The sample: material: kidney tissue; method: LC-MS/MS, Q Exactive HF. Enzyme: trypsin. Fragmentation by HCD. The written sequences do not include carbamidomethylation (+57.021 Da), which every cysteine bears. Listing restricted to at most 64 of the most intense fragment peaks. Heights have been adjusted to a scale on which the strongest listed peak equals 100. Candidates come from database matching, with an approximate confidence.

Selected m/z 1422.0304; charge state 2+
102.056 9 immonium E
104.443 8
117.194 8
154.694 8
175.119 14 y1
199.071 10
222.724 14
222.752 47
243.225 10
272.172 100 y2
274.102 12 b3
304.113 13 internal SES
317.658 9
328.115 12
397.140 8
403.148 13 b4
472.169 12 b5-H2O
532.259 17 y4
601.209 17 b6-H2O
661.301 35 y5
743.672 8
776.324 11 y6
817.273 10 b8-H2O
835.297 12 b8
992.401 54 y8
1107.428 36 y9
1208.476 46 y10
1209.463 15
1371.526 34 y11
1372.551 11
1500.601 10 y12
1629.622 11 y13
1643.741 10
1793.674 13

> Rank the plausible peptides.
SGEESESESEYEEYTDSEDEMEPR, 0.99

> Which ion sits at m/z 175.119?
m/z 175.119 is y1: the last residue (R), charge 1+.

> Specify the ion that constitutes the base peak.
m/z 272.172 is due to y2, that is, the last 2 residues (PR), charge 1+.

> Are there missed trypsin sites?
Missed sites: 0.

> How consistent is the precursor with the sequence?
theoretical_mz=1422.0276; error=+2.0 ppm.